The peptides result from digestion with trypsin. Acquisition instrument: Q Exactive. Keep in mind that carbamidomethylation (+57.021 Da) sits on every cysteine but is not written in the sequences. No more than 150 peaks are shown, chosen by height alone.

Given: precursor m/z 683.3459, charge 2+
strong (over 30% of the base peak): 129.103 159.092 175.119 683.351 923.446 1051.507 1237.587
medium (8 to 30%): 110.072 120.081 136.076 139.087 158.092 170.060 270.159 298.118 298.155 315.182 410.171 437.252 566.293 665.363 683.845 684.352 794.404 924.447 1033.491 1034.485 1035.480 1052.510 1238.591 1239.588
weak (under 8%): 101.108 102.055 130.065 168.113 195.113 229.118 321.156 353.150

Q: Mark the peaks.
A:
a1	101.11
imm. E	102.06
imm. Y	136.08
y1-17	158.09
imm. W	159.09
y1	175.12
int EV	229.12
b2-17	298.16
b2	315.18
y2-17	321.16
y3	437.25
y4	566.29
y5	665.36
y6	794.40
y7	923.45
y7 isotope	924.45
y8-18	1033.49
y8-17	1034.49
y8-17 isotope	1035.48
y8	1051.51
y8 isotope	1052.51
y9	1237.59
y9 isotope	1238.59
y9 2nd isotope	1239.59

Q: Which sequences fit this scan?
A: KWQEEVEVYR, 99%

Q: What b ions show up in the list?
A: b2.

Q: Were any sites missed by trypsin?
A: The count is 1, after K1.